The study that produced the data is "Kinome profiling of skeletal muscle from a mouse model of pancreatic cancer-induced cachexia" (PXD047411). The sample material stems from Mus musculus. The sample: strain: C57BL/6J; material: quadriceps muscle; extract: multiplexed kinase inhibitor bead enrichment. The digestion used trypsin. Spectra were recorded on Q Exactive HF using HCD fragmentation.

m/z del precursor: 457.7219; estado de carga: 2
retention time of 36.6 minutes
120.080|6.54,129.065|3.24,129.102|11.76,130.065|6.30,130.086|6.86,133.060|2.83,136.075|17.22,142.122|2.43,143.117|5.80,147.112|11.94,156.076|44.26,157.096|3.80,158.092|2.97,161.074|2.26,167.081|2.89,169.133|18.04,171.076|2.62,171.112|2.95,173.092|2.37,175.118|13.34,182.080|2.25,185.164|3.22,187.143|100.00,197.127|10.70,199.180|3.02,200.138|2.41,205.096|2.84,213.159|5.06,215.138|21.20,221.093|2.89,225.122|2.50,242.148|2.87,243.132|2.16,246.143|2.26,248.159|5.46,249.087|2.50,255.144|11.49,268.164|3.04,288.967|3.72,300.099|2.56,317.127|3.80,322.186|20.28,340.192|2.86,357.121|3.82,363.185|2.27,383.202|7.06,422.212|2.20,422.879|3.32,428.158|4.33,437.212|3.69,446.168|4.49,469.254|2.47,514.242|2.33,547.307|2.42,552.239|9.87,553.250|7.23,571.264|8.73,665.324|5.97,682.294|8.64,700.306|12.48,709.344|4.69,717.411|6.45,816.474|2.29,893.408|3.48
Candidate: TLEGMGAVH - 99%
Modifications: none; Calculated mass: 913.4328 Da; Explained intensity: 50%; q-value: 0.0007; Species: Mus musculus; Observed mass: 913.429 Da; Peptide ends: one end was not made by the enzyme; Residues whose order the peaks leave open: T1-L2, G6-A7
Peak identities: 156.076 y1, 255.144 y2, 383.202 y4, 514.242 y5, 571.264 y6, 700.306 y7, 215.138 b2, 682.294 y7-H2O, 197.127 b2-H2O, 187.143 a2, 129.065 int GA, 143.117 int AV-CO, 171.112 int AV, 225.122 int LE-H2O, 243.132 int LE, 317.127 int GMGA